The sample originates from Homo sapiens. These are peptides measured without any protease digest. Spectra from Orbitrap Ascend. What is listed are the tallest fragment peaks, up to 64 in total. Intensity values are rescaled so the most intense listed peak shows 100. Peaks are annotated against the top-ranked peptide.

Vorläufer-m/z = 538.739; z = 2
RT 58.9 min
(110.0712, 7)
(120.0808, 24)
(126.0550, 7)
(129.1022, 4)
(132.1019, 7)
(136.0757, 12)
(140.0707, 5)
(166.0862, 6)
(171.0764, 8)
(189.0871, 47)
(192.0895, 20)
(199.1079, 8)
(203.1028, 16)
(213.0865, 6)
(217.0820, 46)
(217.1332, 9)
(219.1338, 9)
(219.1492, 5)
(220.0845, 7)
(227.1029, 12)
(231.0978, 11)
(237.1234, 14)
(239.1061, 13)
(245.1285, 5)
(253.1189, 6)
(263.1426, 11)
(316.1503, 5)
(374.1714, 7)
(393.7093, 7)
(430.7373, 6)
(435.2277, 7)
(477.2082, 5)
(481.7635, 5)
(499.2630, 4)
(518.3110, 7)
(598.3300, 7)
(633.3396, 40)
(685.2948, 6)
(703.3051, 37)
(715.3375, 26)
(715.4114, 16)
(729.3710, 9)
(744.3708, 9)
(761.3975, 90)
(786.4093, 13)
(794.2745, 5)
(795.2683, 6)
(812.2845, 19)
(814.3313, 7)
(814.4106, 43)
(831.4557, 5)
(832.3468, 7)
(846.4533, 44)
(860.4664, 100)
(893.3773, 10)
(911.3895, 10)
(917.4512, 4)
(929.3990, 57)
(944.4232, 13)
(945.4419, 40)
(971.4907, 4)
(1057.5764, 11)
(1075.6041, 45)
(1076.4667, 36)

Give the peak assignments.
Imm-H = 110.0712, Imm-F = 120.0808, y1 = 166.0862, a2 = 217.1332, y4++ = 239.1061, b2 = 245.1285, y2 = 253.1189, b3 = 374.1714, y4 = 477.2082, y6-H2O = 685.2948, y6 = 703.3051, y7-H2O = 814.3313, y7 = 832.3468, b8-H2O = 893.3773, b8 = 911.3895, y8 = 929.3990, parent = 1076.4667

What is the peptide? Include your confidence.
FPEPEHSSF
Estimated confidence: almost certain
Probable co-eluting peptide: SEVQDRVML, 2+, precursor 538.77. Ions: y1 = 132.1019, b2 = 217.0820, y2 = 263.1426, b3 = 316.1503, y4 = 518.3110, y5 = 633.3396, b6 = 715.3375, y6 = 761.3975, b7 = 814.4106, y7 = 860.4664, b8 = 945.4419